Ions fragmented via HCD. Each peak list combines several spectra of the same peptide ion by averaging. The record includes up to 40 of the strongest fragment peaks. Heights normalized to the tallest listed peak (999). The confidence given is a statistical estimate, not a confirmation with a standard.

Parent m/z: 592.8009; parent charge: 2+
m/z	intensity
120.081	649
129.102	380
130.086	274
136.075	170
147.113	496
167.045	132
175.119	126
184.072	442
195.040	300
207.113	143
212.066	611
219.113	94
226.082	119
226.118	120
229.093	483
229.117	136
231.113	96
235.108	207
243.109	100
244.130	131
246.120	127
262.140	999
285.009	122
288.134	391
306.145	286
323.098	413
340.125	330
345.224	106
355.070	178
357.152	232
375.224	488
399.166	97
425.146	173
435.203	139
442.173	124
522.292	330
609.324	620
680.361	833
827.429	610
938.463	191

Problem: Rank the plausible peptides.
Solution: NDKFASFIDK
Estimated probability: 99%

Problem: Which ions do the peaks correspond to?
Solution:
* 262.14 = y2
* 680.36 = y6
* 120.08 = imm. F
* 609.32 = y5
* 212.07 = b2-H2O
* 827.43 = y7
* 147.11 = y1
* 375.22 = y3
* 288.13 = internal FAS-H2O
* 129.10 = y1-H2O
* 522.29 = y4
* 306.15 = internal FAS
* 130.09 = y1-NH3
* 235.11 = internal SF
* 207.11 = internal SF-CO
* 229.12 = internal ID
* 244.13 = y2-H2O
* 219.11 = internal FA

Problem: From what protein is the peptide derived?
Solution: Keratin, type II cytoskeletal 74 (KRT74, Q7RTS7), residues 148 to 157.

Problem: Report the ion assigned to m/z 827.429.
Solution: That's y7 at m/z 827.429, in other words the last 7 residues (FASFIDK), charge 1+.

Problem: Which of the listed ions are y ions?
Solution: y1, y2, y3, y4, y5, y6 and y7.

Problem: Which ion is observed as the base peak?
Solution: m/z: 262.140 | Ion: y2 | Description: the last 2 residues (DK), charge 1+